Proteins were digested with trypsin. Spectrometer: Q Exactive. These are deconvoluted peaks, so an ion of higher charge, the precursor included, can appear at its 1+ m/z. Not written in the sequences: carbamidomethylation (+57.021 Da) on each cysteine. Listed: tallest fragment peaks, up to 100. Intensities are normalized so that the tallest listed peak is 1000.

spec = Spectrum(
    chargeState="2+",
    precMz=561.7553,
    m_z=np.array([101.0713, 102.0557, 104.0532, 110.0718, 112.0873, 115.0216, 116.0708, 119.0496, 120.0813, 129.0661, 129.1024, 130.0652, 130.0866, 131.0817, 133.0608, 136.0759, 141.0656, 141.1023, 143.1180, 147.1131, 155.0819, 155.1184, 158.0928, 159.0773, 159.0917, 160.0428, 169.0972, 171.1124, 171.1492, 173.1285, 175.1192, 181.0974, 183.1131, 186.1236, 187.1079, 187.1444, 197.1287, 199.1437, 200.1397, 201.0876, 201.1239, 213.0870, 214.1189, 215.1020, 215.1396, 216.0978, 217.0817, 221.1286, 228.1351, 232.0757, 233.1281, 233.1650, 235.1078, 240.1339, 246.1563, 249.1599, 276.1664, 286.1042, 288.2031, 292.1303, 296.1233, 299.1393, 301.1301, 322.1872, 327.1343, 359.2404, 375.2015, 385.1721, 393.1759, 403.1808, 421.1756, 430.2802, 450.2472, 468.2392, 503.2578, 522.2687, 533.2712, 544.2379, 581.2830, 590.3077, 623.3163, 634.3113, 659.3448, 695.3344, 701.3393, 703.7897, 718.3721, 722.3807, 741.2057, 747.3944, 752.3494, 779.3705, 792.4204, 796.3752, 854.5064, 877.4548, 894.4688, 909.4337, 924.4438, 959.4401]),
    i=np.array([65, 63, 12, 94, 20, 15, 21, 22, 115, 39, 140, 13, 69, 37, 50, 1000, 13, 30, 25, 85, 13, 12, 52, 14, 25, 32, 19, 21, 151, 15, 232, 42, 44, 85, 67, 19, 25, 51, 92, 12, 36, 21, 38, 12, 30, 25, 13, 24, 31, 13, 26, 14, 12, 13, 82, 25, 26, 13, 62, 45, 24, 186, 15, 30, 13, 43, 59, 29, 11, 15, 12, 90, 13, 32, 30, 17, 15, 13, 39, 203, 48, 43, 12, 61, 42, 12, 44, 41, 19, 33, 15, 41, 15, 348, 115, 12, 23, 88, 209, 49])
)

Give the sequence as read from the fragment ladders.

The precursor's neutral mass is 1121.496 Da, given m/z 561.7553 and charge 2+.

Starting from water plus a proton (19.018), the y series reads from the C-terminus:
y1 175.1192: +156.1014 = R
y2 322.1872: +147.0680 = F
y3 450.2472: +128.0600 = Q
y4 581.2830: +131.0358 = M
y5 695.3344: +114.0514 = N
y6 796.3752: +101.0408 = T
y7 959.4401: +163.0649 = Y
Step from the final y ion to the whole peptide (MH+): 163.06 = Y

The matching sequence is YYTNMQFR, which has a calculated mass of 1121.496 Da.

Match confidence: confident, 99%
Peak assignments: 101.0713 (imm. Q), 104.0532 (imm. M), 112.0873 (imm. R-NH3), 120.0813 (imm. F), 136.0759 (imm. Y), 158.0928 (y1-NH3), 175.1192 (y1), 299.1393 (a2), 322.1872 (y2), 327.1343 (b2), 450.2472 (y3), 581.2830 (y4), 695.3344 (y5), 796.3752 (y6), 959.4401 (y7)